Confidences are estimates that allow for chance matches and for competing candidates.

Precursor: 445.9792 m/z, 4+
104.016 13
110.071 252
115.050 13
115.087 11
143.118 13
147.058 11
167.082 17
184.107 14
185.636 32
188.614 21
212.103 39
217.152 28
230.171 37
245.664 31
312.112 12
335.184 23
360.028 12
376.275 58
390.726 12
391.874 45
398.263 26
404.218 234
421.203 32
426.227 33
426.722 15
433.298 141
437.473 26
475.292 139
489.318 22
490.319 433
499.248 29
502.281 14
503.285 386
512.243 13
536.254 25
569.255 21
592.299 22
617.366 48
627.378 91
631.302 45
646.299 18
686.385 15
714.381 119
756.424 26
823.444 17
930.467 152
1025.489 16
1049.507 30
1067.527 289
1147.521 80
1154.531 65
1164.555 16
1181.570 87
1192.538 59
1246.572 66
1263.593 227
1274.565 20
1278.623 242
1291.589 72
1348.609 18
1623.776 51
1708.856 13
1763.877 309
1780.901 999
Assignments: 376.275 = y1 +K[TMT6plex], 433.298 = y2 +G, 217.152 = y2^2, 490.319 = y3 +G, 245.664 = y3^2, 627.378 = y4 +H, 756.424 = y5 +E, 930.467 = y6 +C[Propionamide], 1067.527 = y7 +H, 1181.570 = y8 +N, 1278.623 = y9 +P, 404.218 = b1 +[TMT6plex]-C[Propionamide], 503.285 = b2 +V, 714.381 = b4 +PN, 426.227 = b5^2 +H, 1025.489 = b6 +C[Propionamide], 1154.531 = b7 +E, 1291.589 = b8 +H, 646.299 = b8^2, 1348.609 = b9 +G, 1049.507 = y7-H2O, 631.302 = y9-NH3^2, 569.255 = b7-NH3^2, 1274.565 = b8-NH3, 475.292 = a2, 686.385 = a4, 1263.593 = a8, 1780.901 = prec, 115.050 = internal GG, 184.107 = internal PN-CO, 212.103 = internal PN, 312.112 = internal HC[Propionamide], 110.071 = immonium H, 230.171 = intact tag
Rank 1: [TMT6plex]-C[Propionamide]VPNHC[Propionamide]EHGGK[TMT6plex]
Probability: 99%
Competing matches: n/a
PTMs: a TMT 6/10/11-plex tag on the N-terminus, propionamide on C1, propionamide on C6 and a TMT 6/10/11-plex tag on K11 | Mass error: -2.1 ppm | From protein: Contactin-associated protein-like 2 (Cntnap2, Q9CPW0) | Residues the ladder does not order: none

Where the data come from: Source species: Mus musculus. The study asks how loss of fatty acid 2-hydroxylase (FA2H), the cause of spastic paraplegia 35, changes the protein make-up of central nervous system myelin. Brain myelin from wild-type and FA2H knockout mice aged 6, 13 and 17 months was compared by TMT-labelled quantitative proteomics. The sample: material: brain myelin; mixed conditions: wild type and FA2H knockout at 6, 13 and 17 months. Digestion was done with trypsin. These spectra were measured on LTQ Orbitrap Velos. Where isotope peaks gave a fragment's charge, it was converted to its singly charged m/z.